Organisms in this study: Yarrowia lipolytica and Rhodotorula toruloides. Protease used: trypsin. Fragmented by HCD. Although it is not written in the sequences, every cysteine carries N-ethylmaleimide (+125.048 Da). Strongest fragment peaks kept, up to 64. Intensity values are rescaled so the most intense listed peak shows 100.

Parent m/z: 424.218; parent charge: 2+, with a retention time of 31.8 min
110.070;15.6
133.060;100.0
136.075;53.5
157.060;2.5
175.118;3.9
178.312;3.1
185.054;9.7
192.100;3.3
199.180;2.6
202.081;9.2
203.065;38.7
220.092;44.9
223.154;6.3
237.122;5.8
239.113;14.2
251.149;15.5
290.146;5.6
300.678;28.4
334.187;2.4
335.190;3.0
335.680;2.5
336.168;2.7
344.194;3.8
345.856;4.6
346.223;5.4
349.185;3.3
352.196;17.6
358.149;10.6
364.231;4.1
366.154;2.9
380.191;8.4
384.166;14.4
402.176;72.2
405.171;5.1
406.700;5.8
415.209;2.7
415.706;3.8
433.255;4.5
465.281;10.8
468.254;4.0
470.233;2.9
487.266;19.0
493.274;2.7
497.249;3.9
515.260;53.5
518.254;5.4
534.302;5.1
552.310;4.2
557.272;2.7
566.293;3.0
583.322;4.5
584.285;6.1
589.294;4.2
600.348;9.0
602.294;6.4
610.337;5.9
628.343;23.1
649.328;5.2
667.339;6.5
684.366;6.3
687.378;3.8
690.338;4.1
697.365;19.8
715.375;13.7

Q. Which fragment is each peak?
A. 110.070 -> immonium H | 133.060 -> y1 | 136.075 -> immonium Y | 202.081 -> y2-H2O | 203.065 -> y2-NH3 | 220.092 -> y2 | 223.154 -> HL-CO internal | 237.122 -> a2 | 239.113 -> TH internal | 251.149 -> HL internal | 334.187 -> THL-H2O internal | 349.185 -> b6-H2O²⁺ | 352.196 -> THL internal | 364.231 -> HLL internal | 384.166 -> b3-H2O | 402.176 -> b3 | 415.209 -> precursor-H2O²⁺ | 415.706 -> precursor-NH3²⁺ | 465.281 -> THLL internal | 487.266 -> a4 | 497.249 -> b4-H2O | 515.260 -> b4 | 566.293 -> y5-NH3 | 583.322 -> y5 | 600.348 -> a5 | 610.337 -> b5-H2O | 628.343 -> b5 | 667.339 -> y6-NH3 | 684.366 -> y6 | 687.378 -> a6 | 697.365 -> b6-H2O | 715.375 -> b6

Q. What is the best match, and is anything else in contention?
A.
- YTHLLSN: confident

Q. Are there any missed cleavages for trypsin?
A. The peptide contains none.

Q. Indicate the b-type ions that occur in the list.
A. b3, b4, b5 and b6.

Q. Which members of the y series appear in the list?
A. y1, y2, y5 and y6.

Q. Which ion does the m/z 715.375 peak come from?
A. Ion b6 is the peak at m/z 715.375: the first 6 residues (YTHLLS), charge 1+.